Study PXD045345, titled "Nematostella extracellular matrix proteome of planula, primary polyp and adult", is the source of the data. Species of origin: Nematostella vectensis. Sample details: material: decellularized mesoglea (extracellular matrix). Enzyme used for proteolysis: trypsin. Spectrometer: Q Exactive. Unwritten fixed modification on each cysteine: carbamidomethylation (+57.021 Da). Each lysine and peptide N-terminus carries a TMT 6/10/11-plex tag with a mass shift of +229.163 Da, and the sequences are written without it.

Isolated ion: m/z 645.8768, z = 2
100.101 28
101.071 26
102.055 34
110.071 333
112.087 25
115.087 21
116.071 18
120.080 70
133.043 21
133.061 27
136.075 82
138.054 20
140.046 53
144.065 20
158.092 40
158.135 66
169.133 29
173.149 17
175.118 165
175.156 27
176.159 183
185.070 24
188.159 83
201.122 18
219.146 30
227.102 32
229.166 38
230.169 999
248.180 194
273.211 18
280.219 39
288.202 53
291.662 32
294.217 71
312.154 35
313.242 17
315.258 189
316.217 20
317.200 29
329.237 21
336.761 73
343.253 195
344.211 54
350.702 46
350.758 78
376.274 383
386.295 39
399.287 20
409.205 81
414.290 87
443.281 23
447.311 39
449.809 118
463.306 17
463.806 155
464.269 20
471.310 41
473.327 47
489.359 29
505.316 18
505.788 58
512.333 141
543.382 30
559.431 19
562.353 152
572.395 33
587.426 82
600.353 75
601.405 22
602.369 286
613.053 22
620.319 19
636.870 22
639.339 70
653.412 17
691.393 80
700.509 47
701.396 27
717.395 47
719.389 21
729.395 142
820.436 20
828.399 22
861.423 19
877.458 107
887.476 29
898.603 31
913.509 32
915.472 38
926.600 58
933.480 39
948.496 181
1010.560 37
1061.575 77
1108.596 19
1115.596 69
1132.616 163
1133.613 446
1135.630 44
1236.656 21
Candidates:
#1 LAGEEWK [99%]
Mods: only the fixed ones | Monoisotopic mass: 1289.7385 Da | Precursor error: +0.4 ppm | Matched intensity: 37% | Backbone bonds with an ion: 6 of 6 | Protein's organism: Nematostella vectensis | Order not shown by the fragments: none
Interpreted peaks: immonium E 102.055 | whole tag 230.169 | a1 315.258 | b1 343.253 | y1 376.274 | a2 386.295 | b2 414.290 | b3 471.310 | y2 562.353 | b4 600.353 | prec-H2O++ 636.870 | y3 691.393 | a5 701.396 | b5 729.395 | y4 820.436 | y5 877.458 | a6 887.476 | b6 915.472 | y6 948.496